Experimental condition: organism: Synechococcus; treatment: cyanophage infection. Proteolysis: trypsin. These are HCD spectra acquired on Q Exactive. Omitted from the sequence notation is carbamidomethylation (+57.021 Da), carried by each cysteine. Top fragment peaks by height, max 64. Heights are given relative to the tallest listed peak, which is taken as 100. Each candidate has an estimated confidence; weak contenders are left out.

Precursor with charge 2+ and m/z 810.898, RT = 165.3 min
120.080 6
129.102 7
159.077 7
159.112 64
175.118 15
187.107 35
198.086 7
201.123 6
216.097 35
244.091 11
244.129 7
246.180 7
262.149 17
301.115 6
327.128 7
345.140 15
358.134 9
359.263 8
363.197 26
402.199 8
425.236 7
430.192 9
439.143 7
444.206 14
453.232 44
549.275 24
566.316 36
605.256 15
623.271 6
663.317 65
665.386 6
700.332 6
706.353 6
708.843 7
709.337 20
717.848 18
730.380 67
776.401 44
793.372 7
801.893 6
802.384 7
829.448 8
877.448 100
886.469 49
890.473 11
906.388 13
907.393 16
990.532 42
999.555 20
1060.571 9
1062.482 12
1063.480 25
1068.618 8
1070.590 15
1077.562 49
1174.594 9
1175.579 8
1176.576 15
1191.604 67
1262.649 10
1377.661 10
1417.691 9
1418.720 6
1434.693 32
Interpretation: SVGN(+0.98)ANSLTINWTSR, probability 99%
Modifications: deamidation on N4; Formula: C68H109N21O25; Matched intensity: 56%; Bond coverage: 13 of 14
Fragment annotation: y1 (175.12), y2 (262.15), y3 (363.20), y4 (549.28), y5 (663.32), y6 (776.40), y7 (877.45), y8 (990.53), y9 (1077.56), y10 (1191.60), y11 (1262.65), y12 (1377.66), y13 (1434.69), y13^2 (717.85), b2 (187.11), b3 (244.13), b5 (430.19), y13-18^2 (708.84), y13-17^2 (709.34), a2 (159.11), a5 (402.20), parent-18^2 (801.89), parent-17^2 (802.38), internal-SL (201.12), internal-GN(+0.98)A (244.09), internal-N(+0.98)AN (301.12), internal-GN(+0.98)AN (358.13)